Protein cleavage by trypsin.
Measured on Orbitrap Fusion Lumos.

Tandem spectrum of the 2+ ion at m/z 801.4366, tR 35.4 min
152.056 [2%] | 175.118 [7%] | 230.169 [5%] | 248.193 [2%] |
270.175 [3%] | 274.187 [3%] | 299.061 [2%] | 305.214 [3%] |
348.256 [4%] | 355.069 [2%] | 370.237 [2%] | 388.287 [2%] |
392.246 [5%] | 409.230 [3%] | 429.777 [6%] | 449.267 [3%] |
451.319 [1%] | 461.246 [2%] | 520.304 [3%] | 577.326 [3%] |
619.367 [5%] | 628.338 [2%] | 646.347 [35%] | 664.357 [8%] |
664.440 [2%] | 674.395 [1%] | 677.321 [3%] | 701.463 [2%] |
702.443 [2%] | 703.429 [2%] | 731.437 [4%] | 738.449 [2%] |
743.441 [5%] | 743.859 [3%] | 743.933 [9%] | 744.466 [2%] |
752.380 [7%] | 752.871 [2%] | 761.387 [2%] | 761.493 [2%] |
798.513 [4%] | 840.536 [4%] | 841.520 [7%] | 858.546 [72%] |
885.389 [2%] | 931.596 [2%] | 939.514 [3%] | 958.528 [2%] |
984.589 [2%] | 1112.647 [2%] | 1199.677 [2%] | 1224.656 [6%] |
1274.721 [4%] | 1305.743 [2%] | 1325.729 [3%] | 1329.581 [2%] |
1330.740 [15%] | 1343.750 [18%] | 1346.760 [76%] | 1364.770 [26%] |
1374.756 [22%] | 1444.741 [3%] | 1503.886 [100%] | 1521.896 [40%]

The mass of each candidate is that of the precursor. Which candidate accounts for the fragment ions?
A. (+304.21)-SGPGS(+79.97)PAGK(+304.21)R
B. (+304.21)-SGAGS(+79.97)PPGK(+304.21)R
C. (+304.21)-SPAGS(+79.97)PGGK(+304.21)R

It's B: (+304.21)-SGAGS(+79.97)PPGK(+304.21)R. Matched b and y ions stand at 4 for A, 9 for B and 3 for C.

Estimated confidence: high, 99%
Assignments: {"y1": 175.118, "cleaved tag": 305.214, "b1": 392.246, "y5^2+": 429.777, "b2": 449.267, "b3": 520.304, "b4": 577.326, "b5-H3PO4": 646.347, "y3": 664.440, "y4-NH3": 744.466, "y4": 761.493, "y5-NH3": 841.520, "y5": 858.546, "y7-H3PO4": 984.589, "y9-H3PO4": 1112.647}